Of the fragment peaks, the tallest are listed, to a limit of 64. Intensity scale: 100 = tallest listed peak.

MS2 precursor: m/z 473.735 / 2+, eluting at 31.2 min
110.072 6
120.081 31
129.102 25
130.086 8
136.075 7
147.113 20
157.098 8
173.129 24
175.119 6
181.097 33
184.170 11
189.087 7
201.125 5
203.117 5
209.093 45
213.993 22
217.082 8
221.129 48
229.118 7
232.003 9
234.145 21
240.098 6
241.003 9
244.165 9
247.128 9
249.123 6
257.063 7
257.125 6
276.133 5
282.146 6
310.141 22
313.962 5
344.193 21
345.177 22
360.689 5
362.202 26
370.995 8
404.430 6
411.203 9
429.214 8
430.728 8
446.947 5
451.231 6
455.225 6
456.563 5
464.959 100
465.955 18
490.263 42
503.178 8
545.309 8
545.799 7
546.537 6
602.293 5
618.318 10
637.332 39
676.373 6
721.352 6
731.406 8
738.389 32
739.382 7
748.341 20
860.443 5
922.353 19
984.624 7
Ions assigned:
147.11  y1 +K
234.15  y2 +S
362.20  y3 +Q
490.26  y4 +Q
637.33  y5 +F
209.09  b2 +[Gln->pyro-Glu]-QP
310.14  b3 +T
129.10  y1-H2O
130.09  y1-NH3
344.19  y3-H2O
345.18  y3-NH3
721.35  y6-NH3
360.69  y6-H2O^2
181.10  a2
282.15  a3
221.13  int TF-CO
249.12  int TF
257.13  int QQ
276.13  int FQ
602.29  int PTFQQ
120.08  imm(F)
Plausible peptides:
- [Gln->pyro-Glu]-QPTFQQSK, 0.99
Formula: C42H63N11O14
Theoretical neutral mass: 945.4556 Da
Share of listed intensity explained: 47%
Protein's organism: Homo sapiens
Neutral mass: 945.455 Da

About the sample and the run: The origin of the sample is Homo sapiens. Peptides were fragmented with HCD.